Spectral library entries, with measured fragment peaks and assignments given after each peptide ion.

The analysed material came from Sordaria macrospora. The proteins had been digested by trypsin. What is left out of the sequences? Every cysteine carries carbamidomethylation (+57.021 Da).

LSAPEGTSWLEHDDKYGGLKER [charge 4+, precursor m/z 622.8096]
m_z = 173.1226 | intensity = 15;
m_z = 175.1190 | intensity = 12 | ion = y(1);
m_z = 183.1131 | intensity = 49 | ion = b(2)-H2O;
m_z = 186.0872 | intensity = 2;
m_z = 187.0716 | intensity = 2 | ion = int EG;
m_z = 199.1077 | intensity = 22 | ion = int PE-CO;
m_z = 201.1234 | intensity = 17 | ion = b(2);
m_z = 209.1296 | intensity = 6;
m_z = 226.1192 | intensity = 2;
m_z = 227.1027 | intensity = 21 | ion = int PE;
m_z = 233.1284 | intensity = 2;
m_z = 246.1574 | intensity = 7;
m_z = 254.1508 | intensity = 25 | ion = b(3)-H2O;
m_z = 284.1227 | intensity = 4 | ion = int PEG;
m_z = 346.1518 | intensity = 2;
m_z = 367.1606 | intensity = 5;
m_z = 385.1694 | intensity = 3 | ion = int SAPE;
m_z = 411.7229 | intensity = 3 | ion = y(7)++;
m_z = 475.7747 | intensity = 2 | ion = y(8)++;
m_z = 491.7429 | intensity = 2;
m_z = 533.2869 | intensity = 2 | ion = y(9)++;
m_z = 541.7745 | intensity = 3;
m_z = 545.3452 | intensity = 2 | ion = y(4);
m_z = 555.0227 | intensity = 6;
m_z = 555.2705 | intensity = 21 | ion = b(6);
m_z = 572.2814 | intensity = 2;
m_z = 581.2990 | intensity = 2;
m_z = 602.3545 | intensity = 3 | ion = y(5);
m_z = 640.2657 | intensity = 2;
m_z = 659.3884 | intensity = 23 | ion = y(6);
m_z = 659.8328 | intensity = 9;
m_z = 660.3760 | intensity = 8;
m_z = 664.6570 | intensity = 9;
m_z = 671.3521 | intensity = 3;
m_z = 701.6711 | intensity = 7;
m_z = 707.6727 | intensity = 7;
m_z = 725.3459 | intensity = 2 | ion = b(8)-H2O;
m_z = 763.7150 | intensity = 2;
m_z = 796.3870 | intensity = 2;
m_z = 818.4055 | intensity = 3;
m_z = 822.4449 | intensity = 31 | ion = y(7);
m_z = 857.4238 | intensity = 7;
m_z = 873.4257 | intensity = 4 | ion = y(14)++;
m_z = 873.9214 | intensity = 10;
m_z = 916.9463 | intensity = 4 | ion = y(15)++;
m_z = 917.4445 | intensity = 11;
m_z = 950.5299 | intensity = 12 | ion = y(8);
m_z = 967.9719 | intensity = 3;
m_z = 985.4901 | intensity = 4;
m_z = 995.9868 | intensity = 19 | ion = y(17)++;
m_z = 996.4792 | intensity = 27;
m_z = 1065.5607 | intensity = 4 | ion = y(9);
m_z = 1109.0247 | intensity = 3 | ion = y(19)++;
m_z = 1109.5142 | intensity = 4;
m_z = 1180.5833 | intensity = 19 | ion = y(10);
m_z = 1268.5334 | intensity = 3;
m_z = 1317.6331 | intensity = 6 | ion = y(11);
m_z = 1446.6975 | intensity = 15 | ion = y(12);
m_z = 1559.7668 | intensity = 18 | ion = y(13);
m_z = 1972.9429 | intensity = 6 | ion = y(17)-H2O;
m_z = 2101.9731 | intensity = 10 | ion = y(18)-H2O;
m_z = 2119.9927 | intensity = 45 | ion = y(18);
m_z = 2199.0352 | intensity = 8 | ion = y(19)-H2O;
m_z = 2217.0593 | intensity = 100 | ion = y(19)
Estimated confidence: 0.99

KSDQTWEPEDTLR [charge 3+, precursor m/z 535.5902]
m_z = 126.4756 | intensity = 1;
m_z = 129.1023 | intensity = 4;
m_z = 130.0494 | intensity = 2;
m_z = 130.0651 | intensity = 31;
m_z = 132.0808 | intensity = 1;
m_z = 158.0924 | intensity = 2 | ion = y(1)-NH3;
m_z = 159.0913 | intensity = 30 | ion = immonium W;
m_z = 170.0594 | intensity = 3;
m_z = 175.1186 | intensity = 8 | ion = y(1);
m_z = 187.0862 | intensity = 8;
m_z = 195.1127 | intensity = 2;
m_z = 199.0712 | intensity = 2;
m_z = 199.1073 | intensity = 7 | ion = b(2)-NH3;
m_z = 209.0919 | intensity = 2 | ion = int EP-H2O;
m_z = 227.1026 | intensity = 6 | ion = int EP;
m_z = 288.1326 | intensity = 4 | ion = int TW;
m_z = 288.2032 | intensity = 3 | ion = y(2);
m_z = 299.1034 | intensity = 3;
m_z = 301.8390 | intensity = 2;
m_z = 316.1284 | intensity = 2 | ion = int WE;
m_z = 331.1606 | intensity = 3 | ion = b(3);
m_z = 342.1279 | intensity = 3 | ion = int PED;
m_z = 359.6795 | intensity = 1;
m_z = 365.6899 | intensity = 17 | ion = y(6)++;
m_z = 389.2501 | intensity = 17 | ion = y(3);
m_z = 397.1739 | intensity = 1;
m_z = 432.1708 | intensity = 2 | ion = int SDQT;
m_z = 442.1898 | intensity = 3 | ion = b(4)-NH3;
m_z = 443.1751 | intensity = 2 | ion = int PEDT;
m_z = 459.2187 | intensity = 3 | ion = b(4);
m_z = 504.2784 | intensity = 24 | ion = y(4);
m_z = 525.2302 | intensity = 3;
m_z = 532.2679 | intensity = 1 | ion = a(5);
m_z = 542.2557 | intensity = 13 | ion = b(5)-H2O;
m_z = 543.2418 | intensity = 4 | ion = b(5)-NH3;
m_z = 560.2669 | intensity = 13 | ion = b(5);
m_z = 600.2435 | intensity = 1 | ion = b(10)-NH3++;
m_z = 615.3073 | intensity = 5 | ion = y(5)-H2O;
m_z = 629.2872 | intensity = 1 | ion = y(10)-NH3++;
m_z = 633.3208 | intensity = 26 | ion = y(5);
m_z = 694.3520 | intensity = 1;
m_z = 710.3193 | intensity = 1;
m_z = 711.3035 | intensity = 2;
m_z = 712.3583 | intensity = 1 | ion = y(6)-H2O;
m_z = 713.3423 | intensity = 2 | ion = y(6)-NH3;
m_z = 718.3439 | intensity = 1;
m_z = 728.3246 | intensity = 6;
m_z = 729.3122 | intensity = 4 | ion = b(6)-NH3;
m_z = 730.3741 | intensity = 100 | ion = y(6);
m_z = 746.3397 | intensity = 20 | ion = b(6);
m_z = 747.3315 | intensity = 2;
m_z = 841.3988 | intensity = 9 | ion = y(7)-H2O;
m_z = 847.3981 | intensity = 1 | ion = a(7);
m_z = 857.3751 | intensity = 3 | ion = b(7)-H2O;
m_z = 858.3519 | intensity = 1 | ion = b(7)-NH3;
m_z = 859.4209 | intensity = 9 | ion = y(7);
m_z = 875.3842 | intensity = 10 | ion = b(7)
Estimated confidence: 0.99

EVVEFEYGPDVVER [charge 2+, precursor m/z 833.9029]
m_z = 120.0788 | intensity = 8 | ion = immonium F;
m_z = 126.4783 | intensity = 1;
m_z = 136.0755 | intensity = 3 | ion = immonium Y;
m_z = 138.0912 | intensity = 1;
m_z = 148.0603 | intensity = 1;
m_z = 171.1483 | intensity = 1 | ion = int VV-CO;
m_z = 175.1188 | intensity = 13 | ion = y(1);
m_z = 183.1125 | intensity = 9;
m_z = 199.1437 | intensity = 2 | ion = int VV;
m_z = 201.1235 | intensity = 46 | ion = a(2);
m_z = 211.1075 | intensity = 8 | ion = b(2)-H2O;
m_z = 229.1176 | intensity = 88 | ion = b(2);
m_z = 231.1134 | intensity = 3;
m_z = 249.1234 | intensity = 6 | ion = int EF-CO;
m_z = 259.1059 | intensity = 6 | ion = int EF-H2O;
m_z = 277.1179 | intensity = 21 | ion = int EF;
m_z = 282.1812 | intensity = 8;
m_z = 301.7885 | intensity = 3;
m_z = 304.1608 | intensity = 5 | ion = y(2);
m_z = 310.1752 | intensity = 22 | ion = b(3)-H2O;
m_z = 312.1569 | intensity = 1 | ion = int PDV;
m_z = 328.1861 | intensity = 18 | ion = b(3);
m_z = 331.1642 | intensity = 2;
m_z = 355.2006 | intensity = 1;
m_z = 358.1623 | intensity = 5;
m_z = 376.1868 | intensity = 11 | ion = int VEF;
m_z = 388.1492 | intensity = 5 | ion = int EFE-H2O;
m_z = 403.2305 | intensity = 11 | ion = y(3);
m_z = 406.1612 | intensity = 9 | ion = int EFE;
m_z = 429.2328 | intensity = 2 | ion = a(4);
m_z = 439.2184 | intensity = 11 | ion = b(4)-H2O;
m_z = 457.2280 | intensity = 13 | ion = b(4);
m_z = 460.2035 | intensity = 1;
m_z = 468.2349 | intensity = 1;
m_z = 487.2165 | intensity = 2;
m_z = 502.2985 | intensity = 26 | ion = y(4);
m_z = 505.2302 | intensity = 10 | ion = int VEFE;
m_z = 541.2539 | intensity = 1;
m_z = 544.1994 | intensity = 1;
m_z = 559.2726 | intensity = 2;
m_z = 586.2864 | intensity = 3 | ion = b(5)-H2O;
m_z = 597.2856 | intensity = 2;
m_z = 600.3043 | intensity = 1 | ion = y(5)-NH3;
m_z = 604.2952 | intensity = 2 | ion = b(5);
m_z = 617.3326 | intensity = 1;
m_z = 634.2658 | intensity = 2;
m_z = 714.3784 | intensity = 32 | ion = y(6);
m_z = 733.3386 | intensity = 2 | ion = b(6);
m_z = 754.3647 | intensity = 2 | ion = y(7)-NH3;
m_z = 771.3994 | intensity = 100 | ion = y(7);
m_z = 918.4219 | intensity = 1;
m_z = 934.4637 | intensity = 92 | ion = y(8);
m_z = 1045.4961 | intensity = 6 | ion = y(9)-H2O;
m_z = 1046.5085 | intensity = 8 | ion = y(9)-H2O isotope;
m_z = 1063.5035 | intensity = 45 | ion = y(9);
m_z = 1210.5740 | intensity = 24 | ion = y(10);
m_z = 1211.5739 | intensity = 74;
m_z = 1321.6108 | intensity = 1 | ion = y(11)-H2O;
m_z = 1322.6145 | intensity = 12;
m_z = 1327.1108 | intensity = 1;
m_z = 1339.6183 | intensity = 13 | ion = y(11);
m_z = 1340.6190 | intensity = 51;
m_z = 1438.6741 | intensity = 2 | ion = y(12);
m_z = 1439.6865 | intensity = 16
Estimated confidence: 0.99

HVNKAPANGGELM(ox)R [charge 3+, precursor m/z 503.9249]
m_z = 110.0715 | intensity = 99 | ion = immonium H;
m_z = 115.0866 | intensity = 5;
m_z = 129.1021 | intensity = 35;
m_z = 138.0661 | intensity = 7;
m_z = 141.1022 | intensity = 21 | ion = int AP-CO;
m_z = 164.1181 | intensity = 7;
m_z = 169.0971 | intensity = 25 | ion = int AP;
m_z = 175.1186 | intensity = 18 | ion = y(1);
m_z = 209.1395 | intensity = 67 | ion = a(2);
m_z = 226.1176 | intensity = 7;
m_z = 237.1343 | intensity = 56 | ion = b(2);
m_z = 243.1445 | intensity = 13 | ion = int NK;
m_z = 258.1564 | intensity = 4 | ion = y(2)-CH4SO;
m_z = 261.6605 | intensity = 10;
m_z = 275.6584 | intensity = 21 | ion = b(5)++;
m_z = 283.1389 | intensity = 7 | ion = int PAN;
m_z = 296.1718 | intensity = 19;
m_z = 310.1875 | intensity = 13;
m_z = 314.1834 | intensity = 18 | ion = int NKA;
m_z = 324.1855 | intensity = 18 | ion = b(6)++;
m_z = 333.1656 | intensity = 14 | ion = b(3)-H2O;
m_z = 351.1766 | intensity = 6 | ion = b(3);
m_z = 359.7032 | intensity = 35 | ion = b(7)++;
m_z = 368.2045 | intensity = 10;
m_z = 371.2398 | intensity = 14 | ion = y(3)-CH4SO;
m_z = 394.2137 | intensity = 13;
m_z = 395.2400 | intensity = 10;
m_z = 408.2122 | intensity = 14 | ion = b(8)-NH3++;
m_z = 413.2502 | intensity = 18 | ion = int VNKA;
m_z = 435.2379 | intensity = 11 | ion = y(3);
m_z = 440.2203 | intensity = 4;
m_z = 448.7313 | intensity = 15 | ion = y(9)-CH4SO++;
m_z = 479.2761 | intensity = 15 | ion = b(4);
m_z = 480.7307 | intensity = 14 | ion = y(9)++;
m_z = 482.5916 | intensity = 49 | ion = prec-CH4SO+++;
m_z = 500.2812 | intensity = 7 | ion = y(4)-CH4SO;
m_z = 521.7953 | intensity = 5;
m_z = 532.3005 | intensity = 85 | ion = b(5)-H2O;
m_z = 538.2649 | intensity = 7 | ion = b(11)++;
m_z = 550.3116 | intensity = 23 | ion = b(5);
m_z = 557.3026 | intensity = 27 | ion = y(5)-CH4SO;
m_z = 560.2861 | intensity = 4;
m_z = 614.3258 | intensity = 85 | ion = y(6)-CH4SO;
m_z = 621.3000 | intensity = 18 | ion = y(5);
m_z = 637.3226 | intensity = 4 | ion = y(12)++;
m_z = 678.3243 | intensity = 52 | ion = y(6);
m_z = 690.4047 | intensity = 25 | ion = a(7);
m_z = 701.3765 | intensity = 4 | ion = b(7)-NH3;
m_z = 711.3375 | intensity = 7;
m_z = 718.3944 | intensity = 12 | ion = b(7);
m_z = 728.3688 | intensity = 71 | ion = y(7)-CH4SO;
m_z = 765.3753 | intensity = 8;
m_z = 782.3806 | intensity = 4;
m_z = 792.3647 | intensity = 43 | ion = y(7);
m_z = 799.4027 | intensity = 30 | ion = y(8)-CH4SO;
m_z = 810.3730 | intensity = 4;
m_z = 863.4102 | intensity = 18 | ion = y(8);
m_z = 874.3641 | intensity = 4;
m_z = 879.4242 | intensity = 10;
m_z = 896.4595 | intensity = 100 | ion = y(9)-CH4SO;
m_z = 960.4564 | intensity = 53 | ion = y(9);
m_z = 967.4882 | intensity = 17 | ion = y(10)-CH4SO;
m_z = 1031.4873 | intensity = 13 | ion = y(10);
m_z = 1427.7311 | intensity = 6
Estimated confidence: 0.99

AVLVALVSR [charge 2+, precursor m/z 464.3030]
m_z = 70.0658 | intensity = 6;
m_z = 72.0812 | intensity = 29 | ion = immonium V;
m_z = 78.5821 | intensity = 1;
m_z = 84.0810 | intensity = 6;
m_z = 86.0967 | intensity = 62 | ion = immonium L/I;
m_z = 120.0806 | intensity = 9;
m_z = 126.4688 | intensity = 1;
m_z = 126.4871 | intensity = 1;
m_z = 129.1020 | intensity = 12;
m_z = 130.0861 | intensity = 3;
m_z = 136.0756 | intensity = 5;
m_z = 143.1176 | intensity = 60 | ion = a(2);
m_z = 147.1127 | intensity = 5;
m_z = 157.1333 | intensity = 7 | ion = int AL-CO;
m_z = 158.0917 | intensity = 1 | ion = y(1)-NH3;
m_z = 171.1126 | intensity = 58 | ion = b(2);
m_z = 175.1186 | intensity = 9 | ion = y(1);
m_z = 185.1281 | intensity = 4 | ion = int AL;
m_z = 185.1646 | intensity = 31 | ion = int VL-CO;
m_z = 191.1169 | intensity = 1;
m_z = 197.7255 | intensity = 2;
m_z = 213.1594 | intensity = 17 | ion = int VL;
m_z = 219.1136 | intensity = 2;
m_z = 235.1079 | intensity = 6;
m_z = 239.1750 | intensity = 7;
m_z = 242.1486 | intensity = 2;
m_z = 245.1244 | intensity = 5 | ion = y(2)-NH3;
m_z = 249.1608 | intensity = 1;
m_z = 262.1496 | intensity = 5 | ion = y(2);
m_z = 284.1962 | intensity = 39 | ion = b(3);
m_z = 301.8344 | intensity = 2;
m_z = 317.2180 | intensity = 1;
m_z = 344.1911 | intensity = 2 | ion = y(3)-NH3;
m_z = 355.2296 | intensity = 3;
m_z = 355.2742 | intensity = 2;
m_z = 361.2181 | intensity = 10 | ion = y(3);
m_z = 383.2643 | intensity = 5 | ion = b(4);
m_z = 397.2795 | intensity = 1 | ion = int LVAL;
m_z = 404.2496 | intensity = 1;
m_z = 446.2112 | intensity = 1;
m_z = 474.3032 | intensity = 25 | ion = y(4);
m_z = 540.3363 | intensity = 1;
m_z = 545.3406 | intensity = 100 | ion = y(5);
m_z = 551.3160 | intensity = 2;
m_z = 644.4086 | intensity = 55 | ion = y(6);
m_z = 651.3483 | intensity = 2;
m_z = 757.4919 | intensity = 51 | ion = y(7);
m_z = 915.9258 | intensity = 1
Estimated confidence: 0.99